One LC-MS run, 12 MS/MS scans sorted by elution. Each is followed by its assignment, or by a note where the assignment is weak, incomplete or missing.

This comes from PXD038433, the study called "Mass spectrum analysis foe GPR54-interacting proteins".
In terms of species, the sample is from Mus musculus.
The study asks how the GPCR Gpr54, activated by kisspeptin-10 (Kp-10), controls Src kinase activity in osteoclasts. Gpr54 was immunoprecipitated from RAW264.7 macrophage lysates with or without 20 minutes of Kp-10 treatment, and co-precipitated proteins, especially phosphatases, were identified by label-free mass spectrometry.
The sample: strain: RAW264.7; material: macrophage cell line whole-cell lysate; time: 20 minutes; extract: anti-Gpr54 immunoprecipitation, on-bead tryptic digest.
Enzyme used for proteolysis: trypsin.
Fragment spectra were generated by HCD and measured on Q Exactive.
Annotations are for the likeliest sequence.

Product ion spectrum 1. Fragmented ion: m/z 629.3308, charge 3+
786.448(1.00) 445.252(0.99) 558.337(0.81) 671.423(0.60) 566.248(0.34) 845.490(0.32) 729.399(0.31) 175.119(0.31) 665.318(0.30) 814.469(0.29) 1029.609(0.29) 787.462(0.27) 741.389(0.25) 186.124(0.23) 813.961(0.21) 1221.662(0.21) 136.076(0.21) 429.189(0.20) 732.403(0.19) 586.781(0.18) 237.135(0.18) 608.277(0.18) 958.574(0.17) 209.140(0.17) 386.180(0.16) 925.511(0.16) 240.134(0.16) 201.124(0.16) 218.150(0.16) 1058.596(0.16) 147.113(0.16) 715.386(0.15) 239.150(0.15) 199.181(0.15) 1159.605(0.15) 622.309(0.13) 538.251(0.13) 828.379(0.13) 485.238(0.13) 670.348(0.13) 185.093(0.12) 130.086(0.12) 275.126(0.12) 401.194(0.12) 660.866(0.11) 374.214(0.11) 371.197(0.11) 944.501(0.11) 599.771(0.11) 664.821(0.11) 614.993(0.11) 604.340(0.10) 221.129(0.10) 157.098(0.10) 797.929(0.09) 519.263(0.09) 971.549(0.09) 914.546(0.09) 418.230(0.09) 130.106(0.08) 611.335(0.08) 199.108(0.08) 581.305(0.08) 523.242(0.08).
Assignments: 175.119 y1 +R, 374.214 y3 +QA, 445.252 y4 +A, 558.337 y5 +I, 671.423 y6 +L, 786.448 y7 +D, 914.546 y8 +K, 1058.596 y10 +SG, 1221.662 y11 +Y, 611.335 y11++, 660.866 y12++ +V, 729.399 y13++ +H, 797.929 y14++ +H, 429.189 b3 +[+43.0058]-TFH, 566.248 b4 +H, 665.318 b5 +V, 828.379 b6 +Y, 608.277 b10++, 664.821 b11++ +L, 599.771 b10-NH3++, 401.194 a3, 538.251 a4, 186.124 internal GK, 209.140 internal HV-CO, 237.135 internal HV, 275.126 internal HH, 136.076 imm Y
Matches: {"[+43.0058]-TFHHVYSGKDLIAQAR": "85%", "none of these": "15%"}

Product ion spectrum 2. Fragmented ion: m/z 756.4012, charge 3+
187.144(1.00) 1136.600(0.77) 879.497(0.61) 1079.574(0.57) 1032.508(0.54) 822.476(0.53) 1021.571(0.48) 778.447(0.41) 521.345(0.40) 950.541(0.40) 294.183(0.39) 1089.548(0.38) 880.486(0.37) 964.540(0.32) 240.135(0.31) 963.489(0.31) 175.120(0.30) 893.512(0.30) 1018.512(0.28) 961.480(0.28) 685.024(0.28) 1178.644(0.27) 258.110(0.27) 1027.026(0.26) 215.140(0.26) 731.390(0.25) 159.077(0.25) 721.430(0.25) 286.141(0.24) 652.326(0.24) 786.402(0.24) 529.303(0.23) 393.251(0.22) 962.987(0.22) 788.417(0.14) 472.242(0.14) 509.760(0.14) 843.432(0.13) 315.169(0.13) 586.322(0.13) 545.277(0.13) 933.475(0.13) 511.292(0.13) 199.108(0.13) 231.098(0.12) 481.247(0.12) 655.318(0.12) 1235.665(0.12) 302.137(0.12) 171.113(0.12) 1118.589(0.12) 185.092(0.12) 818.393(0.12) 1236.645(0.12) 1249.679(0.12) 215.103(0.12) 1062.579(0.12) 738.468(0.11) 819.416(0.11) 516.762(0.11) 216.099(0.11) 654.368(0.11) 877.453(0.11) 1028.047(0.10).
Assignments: 294.183 y2 +FK, 393.251 y3 +V, 521.345 y4 +K, 721.430 y6 +AE, 822.476 y7 +T, 893.512 y8 +A, 964.540 y9 +A, 1079.574 y10 +D, 1178.644 y11 +V, 1249.679 y12 +A, 819.416 y15++ +TTE[+57.0215], 962.987 y18++ +GET, 1027.026 y19++ +K, 685.024 y19+++, 215.140 b2 +TL, 529.303 b5 +KGE, 731.390 b7 +TT, 1018.512 b9 +TE[+57.0215], 509.760 b9++, 1089.548 b10 +A, 545.277 b10++, 652.326 b12++ +VD, 511.292 b5-H2O, 187.144 a2, 171.113 internal AV, 215.103 internal VD, 231.098 internal ET, 258.110 internal E[+57.0215]A, 286.141 internal AVD, 302.137 internal TAE, 315.169 internal KGE, 963.489 y18++ M+1
Matches: {"TLKGETTTE[+57.0215]AVDAATAEKVFK": "40%", "TLKGE[+57.0215]TTTEAVDAATAEKVFK": "25%", "none of these": "35%"}

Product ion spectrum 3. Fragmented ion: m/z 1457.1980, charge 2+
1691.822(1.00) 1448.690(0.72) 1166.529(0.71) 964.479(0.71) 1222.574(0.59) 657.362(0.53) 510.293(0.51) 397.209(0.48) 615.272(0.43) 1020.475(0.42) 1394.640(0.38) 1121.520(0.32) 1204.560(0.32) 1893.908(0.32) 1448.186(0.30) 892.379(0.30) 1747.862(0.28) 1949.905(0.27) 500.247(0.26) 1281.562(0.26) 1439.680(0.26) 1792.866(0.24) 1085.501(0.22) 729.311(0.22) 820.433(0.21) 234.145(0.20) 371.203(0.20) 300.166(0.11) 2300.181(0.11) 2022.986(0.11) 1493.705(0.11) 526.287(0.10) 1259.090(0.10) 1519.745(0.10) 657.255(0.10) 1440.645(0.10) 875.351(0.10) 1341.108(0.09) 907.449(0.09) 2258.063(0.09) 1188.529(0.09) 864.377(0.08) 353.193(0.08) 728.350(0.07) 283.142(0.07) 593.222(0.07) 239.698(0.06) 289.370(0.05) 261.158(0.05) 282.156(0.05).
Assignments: 261.158 y2 +NK, 300.166 b3 +NGK, 371.203 b4 +A, 500.247 b5 +E, 615.272 b6 +D, 729.311 b7 +N, 892.379 b8 +Y, 1020.475 b9 +K, 1121.520 b10 +T, 1222.574 b11 +T, 282.156 b3-H2O, 283.142 b3-NH3, 353.193 b4-H2O, 875.351 b8-NH3, 1204.560 b11-H2O
Matches: {"NGKAEDNYKTTPAVLDSDGSYFLYNK isolated at M+3": "75%", "NGKAEDNYKTTPAVLDSDGSYFLYN[+0.9840]K isolated at M+2": "15%"}

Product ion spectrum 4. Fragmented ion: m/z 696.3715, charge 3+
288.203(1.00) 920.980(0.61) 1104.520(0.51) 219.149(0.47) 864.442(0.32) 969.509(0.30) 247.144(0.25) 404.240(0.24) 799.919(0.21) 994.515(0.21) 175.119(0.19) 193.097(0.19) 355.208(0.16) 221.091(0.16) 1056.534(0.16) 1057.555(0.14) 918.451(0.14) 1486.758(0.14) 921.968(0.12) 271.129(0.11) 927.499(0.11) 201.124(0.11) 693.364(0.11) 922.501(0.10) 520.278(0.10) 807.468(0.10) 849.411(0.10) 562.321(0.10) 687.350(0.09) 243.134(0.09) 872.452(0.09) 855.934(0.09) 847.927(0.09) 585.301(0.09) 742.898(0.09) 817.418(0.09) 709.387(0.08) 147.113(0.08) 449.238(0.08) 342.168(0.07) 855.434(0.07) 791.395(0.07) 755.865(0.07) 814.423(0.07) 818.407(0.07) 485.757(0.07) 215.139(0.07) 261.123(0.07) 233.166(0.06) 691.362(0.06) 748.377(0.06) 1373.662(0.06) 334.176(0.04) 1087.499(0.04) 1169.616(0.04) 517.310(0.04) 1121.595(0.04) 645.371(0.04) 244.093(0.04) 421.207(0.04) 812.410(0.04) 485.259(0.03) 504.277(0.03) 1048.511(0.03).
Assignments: 147.113 y1 +K, 355.208 y3 +HA, 585.301 y5 +TE, 849.411 y7 +TY, 693.364 y12++, 742.898 y13++ +V, 799.919 y14++ +N, 864.442 y15++ +E, 920.980 y16++ +L, 994.515 y17++ +F, 247.144 b2 +VF, 201.124 y2-NH3, 855.434 y15-H2O++, 855.934 y15-NH3++, 219.149 a2
Matches: {"VFLENVIRD[-18.0106]AVTYTEHAK": "80%", "none of these": "20%"}

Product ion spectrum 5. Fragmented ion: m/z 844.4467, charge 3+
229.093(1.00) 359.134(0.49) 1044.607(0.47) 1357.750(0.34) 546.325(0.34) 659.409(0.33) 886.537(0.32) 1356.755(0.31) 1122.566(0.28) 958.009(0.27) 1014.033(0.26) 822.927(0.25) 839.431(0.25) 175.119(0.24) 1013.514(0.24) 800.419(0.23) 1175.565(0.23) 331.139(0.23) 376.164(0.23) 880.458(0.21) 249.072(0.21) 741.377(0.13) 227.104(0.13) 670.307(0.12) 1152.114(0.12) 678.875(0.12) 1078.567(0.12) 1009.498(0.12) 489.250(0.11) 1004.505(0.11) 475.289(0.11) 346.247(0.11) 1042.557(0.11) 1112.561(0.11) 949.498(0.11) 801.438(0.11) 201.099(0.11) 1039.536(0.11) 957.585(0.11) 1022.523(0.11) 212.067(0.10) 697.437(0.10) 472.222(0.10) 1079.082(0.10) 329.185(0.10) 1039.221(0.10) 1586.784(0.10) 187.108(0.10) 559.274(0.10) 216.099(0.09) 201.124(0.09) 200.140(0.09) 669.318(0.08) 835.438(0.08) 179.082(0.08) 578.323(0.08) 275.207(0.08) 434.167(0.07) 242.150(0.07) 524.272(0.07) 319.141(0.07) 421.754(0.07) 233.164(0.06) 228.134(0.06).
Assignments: 275.207 y2 +KK, 346.247 y3 +A, 475.289 y4 +E, 546.325 y5 +A, 659.409 y6 +L, 886.537 y8 +NL, 957.585 y9 +A, 1044.607 y10 +S, 1356.755 y13 +PSQ, 678.875 y13++, 1586.784 y15 +DD, 958.009 y18++ +SLK, 1078.567 y20++ +IQ, 1152.114 y21++ +F, 229.093 b2 +[+57.0215]-NG, 376.164 b3 +F, 489.250 b4 +I, 1175.565 b10, 578.323 y11-NH3++, 949.498 y18-NH3++, 1013.514 y19-NH3++, 212.067 b2-NH3, 359.134 b3-NH3, 472.222 b4-NH3, 201.099 a2, 200.140 internal AK, 201.124 internal SL, 216.099 internal QS, 228.134 internal NL, 242.150 internal IQ, 329.185 internal IQS, 1357.750 y13 M+1
Matches: {"[+57.0215]-NGFIQSLKDDPSQSANLLAEAKK": "65%", "none of these": "35%"}

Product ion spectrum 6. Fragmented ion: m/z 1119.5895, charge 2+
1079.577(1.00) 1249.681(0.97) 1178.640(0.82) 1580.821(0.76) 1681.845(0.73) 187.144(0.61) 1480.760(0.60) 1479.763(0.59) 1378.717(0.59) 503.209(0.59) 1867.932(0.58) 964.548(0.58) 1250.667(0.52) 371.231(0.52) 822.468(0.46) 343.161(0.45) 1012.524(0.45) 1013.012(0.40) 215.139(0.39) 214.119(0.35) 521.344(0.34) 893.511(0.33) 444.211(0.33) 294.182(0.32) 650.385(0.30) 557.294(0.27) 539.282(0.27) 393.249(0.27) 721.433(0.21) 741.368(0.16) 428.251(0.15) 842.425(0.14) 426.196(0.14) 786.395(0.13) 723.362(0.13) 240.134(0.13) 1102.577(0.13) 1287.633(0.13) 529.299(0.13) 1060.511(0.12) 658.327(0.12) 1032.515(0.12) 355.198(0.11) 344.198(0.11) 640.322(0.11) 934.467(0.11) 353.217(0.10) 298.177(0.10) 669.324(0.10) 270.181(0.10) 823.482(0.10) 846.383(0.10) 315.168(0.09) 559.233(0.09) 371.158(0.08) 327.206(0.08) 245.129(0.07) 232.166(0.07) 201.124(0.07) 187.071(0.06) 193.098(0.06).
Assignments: 294.182 y2 +FK, 393.249 y3 +V, 521.344 y4 +K, 650.385 y5 +E, 721.433 y6 +A, 822.468 y7 +T, 893.511 y8 +A, 964.548 y9 +A, 1079.577 y10 +D, 1178.640 y11 +V, 1249.681 y12 +A, 1378.717 y13 +E, 1479.763 y14 +T, 1580.821 y15 +T, 1681.845 y16 +T, 1867.932 y18 +GE, 934.467 y18++, 1012.524 y19++ +K[+27.9949], 215.139 b2 +TL, 371.231 b3 +K[+27.9949], 428.251 b4 +G, 557.294 b5 +E, 1060.511 b10, 353.217 b3-H2O, 539.282 b5-H2O, 640.322 b6-H2O, 741.368 b7-H2O, 842.425 b8-H2O, 187.144 a2, 529.299 a5, 187.071 internal GE, 214.119 internal K[+27.9949]G, 270.181 internal LK[+27.9949], 315.168 internal AATA, 327.206 internal LK[+27.9949]G, 343.161 internal K[+27.9949]GE, 444.211 internal K[+27.9949]GET, 1480.760 y14 M+1
Matches: {"TLK[+27.9949]GETTTEAVDAATAEKVFK": "90%"}

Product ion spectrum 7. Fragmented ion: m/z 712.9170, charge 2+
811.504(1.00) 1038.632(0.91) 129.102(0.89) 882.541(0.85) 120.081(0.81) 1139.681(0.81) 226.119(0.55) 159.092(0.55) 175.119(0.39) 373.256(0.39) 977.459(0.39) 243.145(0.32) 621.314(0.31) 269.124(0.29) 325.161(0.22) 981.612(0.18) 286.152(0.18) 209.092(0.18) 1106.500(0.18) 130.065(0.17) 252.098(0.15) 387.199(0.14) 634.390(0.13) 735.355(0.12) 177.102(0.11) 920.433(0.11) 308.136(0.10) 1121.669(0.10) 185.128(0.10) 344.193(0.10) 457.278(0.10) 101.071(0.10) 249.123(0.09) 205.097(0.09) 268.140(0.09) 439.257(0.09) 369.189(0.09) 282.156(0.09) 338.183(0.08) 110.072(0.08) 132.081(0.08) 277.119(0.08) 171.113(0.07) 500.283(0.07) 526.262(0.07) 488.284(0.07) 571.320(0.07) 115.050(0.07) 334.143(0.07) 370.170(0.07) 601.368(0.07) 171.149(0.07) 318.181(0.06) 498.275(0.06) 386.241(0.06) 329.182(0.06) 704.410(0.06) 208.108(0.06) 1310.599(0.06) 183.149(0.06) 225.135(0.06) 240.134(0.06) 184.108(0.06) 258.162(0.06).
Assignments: 175.119 y1 +R, 373.256 y3 +VV, 488.284 y4 +D, 601.368 y5 +I, 811.504 y7 +PI, 882.541 y8 +A, 981.612 y9 +V, 1038.632 y10 +G, 1139.681 y11 +T, 634.390 y12++ +K, 286.152 b2 +[+43.0058]-NK, 387.199 b3 +T, 1121.669 y11-H2O, 268.140 b2-H2O, 269.124 b2-NH3, 369.189 b3-H2O, 370.170 b3-NH3, 526.262 b5-NH3, 171.113 internal VA, 329.182 internal TGVA, 386.241 internal KTGV, 439.257 internal PIID
Matches: {"[+43.0058]-NKTGVAPIIDVVR": "85%", "none of these": "15%"}

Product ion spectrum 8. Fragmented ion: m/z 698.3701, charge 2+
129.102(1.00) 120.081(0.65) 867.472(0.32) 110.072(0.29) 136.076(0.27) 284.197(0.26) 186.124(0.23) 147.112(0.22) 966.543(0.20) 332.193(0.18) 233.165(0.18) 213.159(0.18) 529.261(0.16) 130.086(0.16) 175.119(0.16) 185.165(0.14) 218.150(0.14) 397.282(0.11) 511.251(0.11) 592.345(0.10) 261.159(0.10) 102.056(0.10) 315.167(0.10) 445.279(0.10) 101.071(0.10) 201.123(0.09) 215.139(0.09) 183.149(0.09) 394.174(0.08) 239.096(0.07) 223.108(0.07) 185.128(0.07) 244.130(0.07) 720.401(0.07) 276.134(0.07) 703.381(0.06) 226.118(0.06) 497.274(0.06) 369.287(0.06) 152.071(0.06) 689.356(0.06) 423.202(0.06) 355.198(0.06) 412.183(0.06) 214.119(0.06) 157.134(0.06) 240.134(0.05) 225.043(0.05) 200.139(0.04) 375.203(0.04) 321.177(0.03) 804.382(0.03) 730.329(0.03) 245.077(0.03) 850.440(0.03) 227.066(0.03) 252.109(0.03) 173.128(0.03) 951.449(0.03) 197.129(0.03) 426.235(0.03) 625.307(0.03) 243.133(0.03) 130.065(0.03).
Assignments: 147.112 y1 +K, 218.150 y2 +A, 332.193 y3 +N, 445.279 y4 +L, 592.345 y5 +F, 720.401 y6 +Q, 867.472 y7 +F, 966.543 y8 +V, 245.077 b2 +[+27.9949]-TD, 529.261 b5 +GKV, 804.382 b7 +FQ, 951.449 b8 +F, 625.307 b11++ +LNA, 129.102 y1-H2O, 130.086 y1-NH3, 200.139 y2-H2O, 201.123 y2-NH3, 315.167 y3-NH3, 703.381 y6-NH3, 850.440 y7-NH3, 227.066 b2-H2O, 412.183 b4-H2O, 511.251 b5-H2O, 102.056 a1, 689.356 p-H2O++, 186.124 internal GK, 233.165 internal FL-CO, 261.159 internal FL, 276.134 internal FQ, 375.203 internal VFQ, 423.202 internal FQF, 101.071 imm Q, 120.081 imm F
Matches: {"[+27.9949]-TDGKVFQFLNAK": "90%"}

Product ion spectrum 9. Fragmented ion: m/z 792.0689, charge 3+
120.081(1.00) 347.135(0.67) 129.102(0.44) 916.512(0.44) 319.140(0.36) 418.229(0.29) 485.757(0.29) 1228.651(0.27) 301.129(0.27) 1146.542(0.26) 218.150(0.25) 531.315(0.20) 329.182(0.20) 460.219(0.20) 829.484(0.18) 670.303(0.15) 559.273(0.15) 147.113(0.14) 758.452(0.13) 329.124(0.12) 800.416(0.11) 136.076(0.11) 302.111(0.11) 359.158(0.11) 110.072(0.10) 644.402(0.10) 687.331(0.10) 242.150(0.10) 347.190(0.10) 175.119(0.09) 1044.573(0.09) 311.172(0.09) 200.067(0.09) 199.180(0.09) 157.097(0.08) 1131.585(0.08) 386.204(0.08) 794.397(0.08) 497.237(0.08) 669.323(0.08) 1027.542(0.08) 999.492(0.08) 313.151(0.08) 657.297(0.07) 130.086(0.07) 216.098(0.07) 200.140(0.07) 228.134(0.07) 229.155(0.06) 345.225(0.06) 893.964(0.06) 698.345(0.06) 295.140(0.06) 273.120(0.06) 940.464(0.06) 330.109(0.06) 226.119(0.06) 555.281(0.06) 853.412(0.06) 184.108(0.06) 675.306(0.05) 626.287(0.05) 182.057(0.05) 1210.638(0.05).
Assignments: 147.113 y1 +K, 218.150 y2 +A, 347.190 y3 +E, 418.229 y4 +A, 531.315 y5 +L, 644.402 y6 +L, 829.484 y8 +AN, 916.512 y9 +S, 1044.573 y10 +Q, 1228.651 y12 +PS, 893.964 y17++, 200.067 b2 +[+27.9949]-NG, 347.135 b3 +F, 460.219 b4 +I, 675.306 b6 +QS, 1146.542 b10, 129.102 y1-H2O, 130.086 y1-NH3, 200.140 y2-H2O, 329.182 y3-H2O, 1027.542 y10-NH3, 1210.638 y12-H2O, 182.057 b2-H2O, 329.124 b3-H2O, 330.109 b3-NH3, 657.297 b6-H2O, 319.140 a3, 216.098 internal QS, 228.134 internal NL, 242.150 internal IQ, 273.120 internal SAN, 295.140 internal PSQ-H2O, 313.151 internal PSQ, 359.158 internal KDD, 386.204 internal SANL, 120.081 imm F
Matches: {"[+27.9949]-NGFIQSLKDDPSQSANLLAEAK": "85%", "none of these": "15%"}

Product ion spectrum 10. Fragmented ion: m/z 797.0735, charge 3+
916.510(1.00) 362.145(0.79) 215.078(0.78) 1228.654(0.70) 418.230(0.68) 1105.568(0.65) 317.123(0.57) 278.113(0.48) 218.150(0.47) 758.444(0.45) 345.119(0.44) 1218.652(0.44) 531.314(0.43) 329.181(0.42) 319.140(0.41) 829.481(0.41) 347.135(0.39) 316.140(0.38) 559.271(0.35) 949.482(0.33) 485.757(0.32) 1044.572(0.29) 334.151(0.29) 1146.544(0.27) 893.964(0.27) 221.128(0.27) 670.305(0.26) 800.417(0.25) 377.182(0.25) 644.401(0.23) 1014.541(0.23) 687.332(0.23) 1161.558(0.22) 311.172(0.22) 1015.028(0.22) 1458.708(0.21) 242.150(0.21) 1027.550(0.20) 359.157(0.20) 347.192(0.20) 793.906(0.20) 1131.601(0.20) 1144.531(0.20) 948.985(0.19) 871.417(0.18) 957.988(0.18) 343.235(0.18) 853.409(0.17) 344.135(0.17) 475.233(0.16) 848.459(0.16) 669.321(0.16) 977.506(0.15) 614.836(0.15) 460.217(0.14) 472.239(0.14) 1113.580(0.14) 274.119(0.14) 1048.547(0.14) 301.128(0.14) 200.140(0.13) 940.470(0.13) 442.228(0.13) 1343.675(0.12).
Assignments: 218.150 y2 +AK, 347.192 y3 +E, 418.230 y4 +A, 531.314 y5 +L, 644.401 y6 +L, 758.444 y7 +N, 829.481 y8 +A, 916.510 y9 +S, 1044.572 y10 +Q, 1131.601 y11 +S, 1228.654 y12 +P, 614.836 y12++, 1343.675 y13 +D, 1458.708 y14 +D, 793.906 y15++ +K, 893.964 y17++ +SL, 957.988 y18++ +Q, 1014.541 y19++ +I, 215.078 b2 +[+43.0058]-NG, 362.145 b3 +F, 475.233 b4 +I, 1161.558 b10, 200.140 y2-H2O, 329.181 y3-H2O, 1027.550 y10-NH3, 1113.580 y11-H2O, 948.985 y18-H2O++, 949.482 y18-NH3++, 344.135 b3-H2O, 345.119 b3-NH3, 1144.531 b10-NH3, 334.151 a3, 242.150 internal IQ, 359.157 internal KDD, 472.239 internal LKDD
Matches: {"[+43.0058]-NGFIQSLKDDPSQSANLLAEAK": "80%", "none of these": "20%"}

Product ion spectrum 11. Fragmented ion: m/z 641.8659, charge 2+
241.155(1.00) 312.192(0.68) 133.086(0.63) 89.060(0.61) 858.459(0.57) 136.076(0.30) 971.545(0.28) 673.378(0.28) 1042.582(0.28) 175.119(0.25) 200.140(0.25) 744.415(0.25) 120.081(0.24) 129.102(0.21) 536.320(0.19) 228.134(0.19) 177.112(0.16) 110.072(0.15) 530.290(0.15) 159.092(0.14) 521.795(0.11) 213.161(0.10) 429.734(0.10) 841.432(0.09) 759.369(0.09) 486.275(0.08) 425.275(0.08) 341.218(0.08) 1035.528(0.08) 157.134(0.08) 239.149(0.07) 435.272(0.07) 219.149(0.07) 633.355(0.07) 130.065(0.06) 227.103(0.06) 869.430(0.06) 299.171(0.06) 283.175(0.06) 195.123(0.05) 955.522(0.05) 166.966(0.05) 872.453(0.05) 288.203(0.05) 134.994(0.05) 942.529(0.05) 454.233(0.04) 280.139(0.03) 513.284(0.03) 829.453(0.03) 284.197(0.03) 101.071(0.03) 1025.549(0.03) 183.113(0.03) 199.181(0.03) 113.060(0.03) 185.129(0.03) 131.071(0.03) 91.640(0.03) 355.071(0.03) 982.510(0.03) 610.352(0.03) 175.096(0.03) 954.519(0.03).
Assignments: 175.119 y1 +R, 288.203 y2 +L, 435.272 y3 +F, 536.320 y4 +T, 673.378 y5 +H, 744.415 y6 +A, 858.459 y7 +N, 429.734 y7++, 971.545 y8 +L, 486.275 y8++, 1042.582 y9 +A, 521.795 y9++, 241.155 b2 +[+27.9949]-IV, 312.192 b3 +A, 425.275 b4 +L, 610.352 b6 +NA, 841.432 y7-NH3, 954.519 y8-NH3, 1025.549 y9-NH3, 513.284 y9-NH3++, 213.161 a2, 284.197 a3, 633.355 p-NH3++, 157.134 internal AL-CO, 185.129 internal AL, 200.140 internal LN-CO, 228.134 internal LN, 299.171 internal ALN, 110.072 imm H, 120.081 imm F
Matches: {"[+27.9949]-IVALNAHTFLR": "85%", "none of these": "15%"}

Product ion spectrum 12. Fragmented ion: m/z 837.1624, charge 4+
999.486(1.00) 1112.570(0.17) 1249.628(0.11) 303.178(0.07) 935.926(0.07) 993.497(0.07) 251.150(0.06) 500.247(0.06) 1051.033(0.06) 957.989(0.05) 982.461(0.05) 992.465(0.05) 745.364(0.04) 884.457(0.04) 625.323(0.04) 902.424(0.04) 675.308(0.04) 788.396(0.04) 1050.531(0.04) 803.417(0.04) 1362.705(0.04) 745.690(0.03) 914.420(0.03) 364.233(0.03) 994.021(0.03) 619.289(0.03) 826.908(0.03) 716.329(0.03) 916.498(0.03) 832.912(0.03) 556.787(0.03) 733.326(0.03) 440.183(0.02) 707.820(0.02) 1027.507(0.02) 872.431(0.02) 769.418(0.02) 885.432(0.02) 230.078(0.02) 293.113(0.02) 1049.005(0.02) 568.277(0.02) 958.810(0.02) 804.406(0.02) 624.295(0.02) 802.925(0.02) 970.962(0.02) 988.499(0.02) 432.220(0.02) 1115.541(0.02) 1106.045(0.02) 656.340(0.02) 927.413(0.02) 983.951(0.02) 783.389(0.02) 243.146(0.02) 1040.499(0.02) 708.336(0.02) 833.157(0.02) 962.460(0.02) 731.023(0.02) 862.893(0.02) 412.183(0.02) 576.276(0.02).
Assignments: 303.178 y2 +QR, 432.220 y3 +E, 675.308 y5 +NE, 788.396 y6 +L, 902.424 y7 +N, 999.486 y8 +P, 500.247 y8++, 1112.570 y9 +L, 556.787 y9++, 1249.628 y10 +H, 625.323 y10++, 1362.705 y11 +L, 802.925 y13++ +EI, 884.457 y14++ +Y, 957.989 y15++ +F, 993.497 y16++ +A, 1050.531 y17++ +N, 958.810 y23+++, 230.078 b2 +[+43.0058]-AD, 619.289 b5 +NKF, 733.326 b6 +N, 716.329 b12++, 935.926 b15++ +FYE, 992.465 b16++ +I, 1049.005 b17++ +L, 745.364 b18+++ +H, 982.461 y8-NH3, 1106.045 y18-NH3++, 707.820 b12-NH3++, 862.893 b14-NH3++, 927.413 b15-NH3++, 983.951 b16-NH3++, 1040.499 b17-NH3++, 832.912 p-NH3++++, 243.146 internal NK, 251.150 internal LH, 293.113 internal YE, 364.233 internal ILH, 440.183 internal FYE, 833.157 p-NH3++++ M+1, 1051.033 y17++ M+1
Matches: {"[+43.0058]-ADNKFNKEQQNAFYEILHLPNLNEEQR": "80%", "none of these": "20%"}